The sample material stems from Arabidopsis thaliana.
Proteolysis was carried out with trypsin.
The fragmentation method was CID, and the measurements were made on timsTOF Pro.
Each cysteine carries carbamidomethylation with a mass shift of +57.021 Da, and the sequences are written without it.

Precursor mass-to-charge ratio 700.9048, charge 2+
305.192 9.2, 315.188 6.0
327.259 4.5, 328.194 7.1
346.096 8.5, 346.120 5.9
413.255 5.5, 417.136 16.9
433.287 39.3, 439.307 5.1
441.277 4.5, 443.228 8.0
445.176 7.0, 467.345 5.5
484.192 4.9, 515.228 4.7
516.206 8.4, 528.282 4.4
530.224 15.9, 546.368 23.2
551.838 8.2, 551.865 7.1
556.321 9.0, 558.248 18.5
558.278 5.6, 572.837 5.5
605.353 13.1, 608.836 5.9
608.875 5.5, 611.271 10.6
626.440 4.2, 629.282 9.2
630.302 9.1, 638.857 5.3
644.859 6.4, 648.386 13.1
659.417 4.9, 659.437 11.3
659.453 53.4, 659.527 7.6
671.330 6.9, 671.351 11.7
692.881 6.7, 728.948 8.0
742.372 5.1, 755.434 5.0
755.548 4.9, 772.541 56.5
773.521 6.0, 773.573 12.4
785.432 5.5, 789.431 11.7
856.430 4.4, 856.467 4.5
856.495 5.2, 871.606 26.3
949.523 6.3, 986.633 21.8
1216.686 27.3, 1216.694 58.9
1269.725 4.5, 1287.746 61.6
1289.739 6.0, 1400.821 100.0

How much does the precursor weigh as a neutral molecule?
By the relation M = (m/z − 1.00728) × 2, M is 1399.795 Da.

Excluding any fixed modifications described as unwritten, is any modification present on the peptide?
None.

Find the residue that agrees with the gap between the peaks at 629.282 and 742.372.
Delta = 113.090; match: leucine or isoleucine (L/I) (residue mass 113.084).

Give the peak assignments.
433.287  y4+
546.368  y5+
659.437  y6+
772.541  y7+
871.606  y8+
986.633  y9+
1216.686  y11+
608.836  y11++
1287.746  y12+
530.224  b5+
629.282  b6+
742.372  b7+
1269.725  y12-H2O+
611.271  b6-H2O+
1400.821  precursor+
441.277  int. DVIL

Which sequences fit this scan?
1. IADDDVILIKGTK (prob. 0.99)

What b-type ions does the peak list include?
b5, b6 and b7.

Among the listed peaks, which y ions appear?
y4, y5, y6, y7, y8, y9, y11 and y12.